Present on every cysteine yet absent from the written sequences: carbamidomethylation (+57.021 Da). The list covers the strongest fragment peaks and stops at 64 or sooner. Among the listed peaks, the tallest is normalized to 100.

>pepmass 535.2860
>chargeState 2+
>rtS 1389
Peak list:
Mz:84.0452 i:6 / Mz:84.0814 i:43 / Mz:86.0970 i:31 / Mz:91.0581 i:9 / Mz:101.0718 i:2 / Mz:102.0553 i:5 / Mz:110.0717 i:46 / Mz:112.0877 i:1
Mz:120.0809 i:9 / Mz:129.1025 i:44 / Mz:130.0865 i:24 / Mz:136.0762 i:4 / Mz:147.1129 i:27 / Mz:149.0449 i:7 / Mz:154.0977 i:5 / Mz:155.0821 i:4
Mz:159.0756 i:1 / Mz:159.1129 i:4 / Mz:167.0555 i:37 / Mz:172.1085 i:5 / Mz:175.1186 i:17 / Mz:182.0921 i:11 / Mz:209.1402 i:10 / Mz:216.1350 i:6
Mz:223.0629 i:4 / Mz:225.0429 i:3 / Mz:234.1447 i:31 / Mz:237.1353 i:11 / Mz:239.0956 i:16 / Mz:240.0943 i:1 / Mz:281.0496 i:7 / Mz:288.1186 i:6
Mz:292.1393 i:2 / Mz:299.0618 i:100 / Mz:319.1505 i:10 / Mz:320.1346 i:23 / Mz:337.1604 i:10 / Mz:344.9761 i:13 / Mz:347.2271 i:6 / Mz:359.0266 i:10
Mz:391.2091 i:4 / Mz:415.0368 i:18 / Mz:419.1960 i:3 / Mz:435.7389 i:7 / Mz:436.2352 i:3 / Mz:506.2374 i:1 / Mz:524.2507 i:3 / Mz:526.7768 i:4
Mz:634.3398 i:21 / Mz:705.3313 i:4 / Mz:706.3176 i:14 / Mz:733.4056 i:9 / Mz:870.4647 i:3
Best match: QAHVSAELSK
Reliability: firm
Modified residues: none | Elemental formula: C45H76N14O16 | Monoisotopic mass: 1068.5564 Da | Share of listed intensity explained: 61% | Bonds covered: 6 of 9 | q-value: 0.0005 | Order not shown by the fragments: Q1-A2, S5-E7
Identified fragments:
* 147.1129 = y1+
* 234.1447 = y2+
* 347.2271 = y3+
* 634.3398 = y6+
* 733.4056 = y7+
* 870.4647 = y8+
* 435.7389 = y8++
* 337.1604 = b3+
* 436.2352 = b4+
* 129.1025 = y1-H2O+
* 130.0865 = y1-NH3+
* 216.1350 = y2-H2O+
* 182.0921 = b2-H2O+
* 319.1505 = b3-H2O+
* 320.1346 = b3-NH3+
* 419.1960 = b4-NH3+
* 506.2374 = b5-NH3+
* 705.3313 = b7-H2O+
* 706.3176 = b7-NH3+
* 101.0718 = a1+
* 172.1085 = a2+
* 526.7768 = precursor-NH3++
* 159.0756 = int. SA
* 209.1402 = int. HV-CO
* 237.1353 = int. HV
* 288.1186 = int. SAE
* 84.0452 = imm E-H2O
* 84.0814 = imm K-NH3
* 86.0970 = imm L/I
* 102.0553 = imm E
* 110.0717 = imm H

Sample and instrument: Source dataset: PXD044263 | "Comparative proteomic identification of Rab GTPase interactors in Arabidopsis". The sample comes from Arabidopsis thaliana. The study sought candidate interactors of post-Golgi Rab GTPases in Arabidopsis roots. GFP-tagged RAB-A5c, RAB-A2a and RAB-G3f were pulled down with anti-GFP beads from crosslinked microsomes, with untagged wild-type Col-0 plants as control, about three replicates per line. Interactor lists were ranked by comparing the proteomes. Sample conditions: strain: Col-0; material: roots; treatment: naphthyl acetic acid; dose: 5 µM; time: 3 days after treatment (17 days growth); medium: 0.3x Murashige and Skoog, 1% sucrose, liquid; extract: anti-GFP co-immunoprecipitation of crosslinked microsomes. The proteins had been digested by trypsin. Recorded on Q Exactive.